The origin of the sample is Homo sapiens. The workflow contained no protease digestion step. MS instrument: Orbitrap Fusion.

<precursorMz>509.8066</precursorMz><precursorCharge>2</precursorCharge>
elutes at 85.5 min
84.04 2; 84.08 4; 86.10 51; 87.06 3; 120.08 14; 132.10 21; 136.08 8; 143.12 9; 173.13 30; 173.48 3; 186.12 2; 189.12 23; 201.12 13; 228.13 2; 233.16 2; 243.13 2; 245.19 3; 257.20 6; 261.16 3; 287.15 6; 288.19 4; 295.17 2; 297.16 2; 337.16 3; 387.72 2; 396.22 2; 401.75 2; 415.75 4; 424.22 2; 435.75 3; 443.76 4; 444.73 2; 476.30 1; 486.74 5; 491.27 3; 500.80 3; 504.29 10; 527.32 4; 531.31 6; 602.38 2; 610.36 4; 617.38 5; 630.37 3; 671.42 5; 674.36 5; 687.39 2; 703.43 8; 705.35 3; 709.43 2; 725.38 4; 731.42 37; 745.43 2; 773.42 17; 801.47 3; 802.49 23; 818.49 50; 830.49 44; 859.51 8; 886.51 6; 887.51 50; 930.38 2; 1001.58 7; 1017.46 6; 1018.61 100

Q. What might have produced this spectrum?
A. SLFRINVGL, 99%

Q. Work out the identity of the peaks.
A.
86.10 → immonium L/I
87.06 → immonium N
120.08 → immonium F
132.10 → y1
173.13 → a2
189.12 → y2
201.12 → b2
228.13 → int. IN
233.16 → int. LF-CO
261.16 → int. LF
288.19 → y3
415.75 → b7^2+
435.75 → b8-NH3^2+
476.30 → a4
500.80 → precursor-H2O^2+
504.29 → b4
531.31 → int. FRIN
617.38 → b5
671.42 → y6
703.43 → a6
731.42 → b6
801.47 → y7-NH3
802.49 → a7
818.49 → y7
830.49 → b7
859.51 → a8
887.51 → b8
1018.61 → precursor

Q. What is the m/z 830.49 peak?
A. Assignment for m/z 830.49: b7, i.e. the first 7 residues (SLFRINV), charge 1+.

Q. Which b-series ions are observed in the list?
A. b2, b4, b5, b6, b7 and b8.

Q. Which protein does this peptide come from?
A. Complex I assembly factor TIMMDC1, mitochondrial (TIMMDC1, Q9NPL8), residues 177 to 185.

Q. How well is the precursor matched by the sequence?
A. Calculation gives m/z 509.8058, hence an error of +1.5 ppm.